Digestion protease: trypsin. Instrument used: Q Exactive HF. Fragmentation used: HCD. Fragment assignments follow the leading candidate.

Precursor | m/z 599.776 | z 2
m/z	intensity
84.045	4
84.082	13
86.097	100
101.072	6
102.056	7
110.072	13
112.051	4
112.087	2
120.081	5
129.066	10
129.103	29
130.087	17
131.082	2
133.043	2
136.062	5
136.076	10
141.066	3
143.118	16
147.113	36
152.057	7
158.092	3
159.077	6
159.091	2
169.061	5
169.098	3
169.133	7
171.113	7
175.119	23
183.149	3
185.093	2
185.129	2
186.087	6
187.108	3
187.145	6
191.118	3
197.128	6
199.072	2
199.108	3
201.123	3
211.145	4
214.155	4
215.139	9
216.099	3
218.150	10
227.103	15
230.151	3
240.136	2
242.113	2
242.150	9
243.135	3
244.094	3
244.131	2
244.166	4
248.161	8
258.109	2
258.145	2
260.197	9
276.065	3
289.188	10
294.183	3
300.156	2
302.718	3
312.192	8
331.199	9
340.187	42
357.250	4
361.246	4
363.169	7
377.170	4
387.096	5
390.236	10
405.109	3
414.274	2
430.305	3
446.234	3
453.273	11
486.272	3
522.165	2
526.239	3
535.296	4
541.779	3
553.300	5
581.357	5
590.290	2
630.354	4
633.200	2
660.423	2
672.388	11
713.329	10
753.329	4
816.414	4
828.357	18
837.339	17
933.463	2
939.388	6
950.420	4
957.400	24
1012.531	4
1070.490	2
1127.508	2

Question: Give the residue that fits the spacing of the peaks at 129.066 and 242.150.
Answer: Gap: 113.084 | Match: leucine or isoleucine (L/I) | Residue mass: 113.084

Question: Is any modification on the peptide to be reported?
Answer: Yes. Mods: carbamidomethylation on C6.

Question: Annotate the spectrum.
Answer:
147.11 → y1+
218.15 → y2+
289.19 → y3+
390.24 → y4+
553.30 → y5+
713.33 → y6+
828.36 → y7+
957.40 → y8+
1070.49 → y9+
1127.51 → y10+
129.07 → b2+
242.15 → b3+
129.10 → y1-H2O+
130.09 → y1-NH3+
201.12 → y2-NH3+
939.39 → y8-H2O+
101.07 → a2+
214.16 → a3+
244.13 → int. TAA
300.16 → int. GIE
387.10 → int. EDC[Carbamidomethyl]-H2O
405.11 → int. EDC[Carbamidomethyl]
84.05 → immonium E-H2O
84.08 → immonium K-NH3
86.10 → immonium L/I
102.06 → immonium E
133.04 → immonium C(cam)
136.08 → immonium Y

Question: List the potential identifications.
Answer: AGIEDC[Carbamidomethyl]YTAAK
Confidence in the match: very high, 99%

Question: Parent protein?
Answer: Small ribosomal subunit protein uS5 (rps-2, P51403, Caenorhabditis elegans), residues 213 to 223.

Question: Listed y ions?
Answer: y1, y2, y3, y4, y5, y6, y7, y8, y9 and y10.

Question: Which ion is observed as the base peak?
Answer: The annotation at m/z 86.097 is immonium L/I, which stands for the immonium ion of leucine or isoleucine.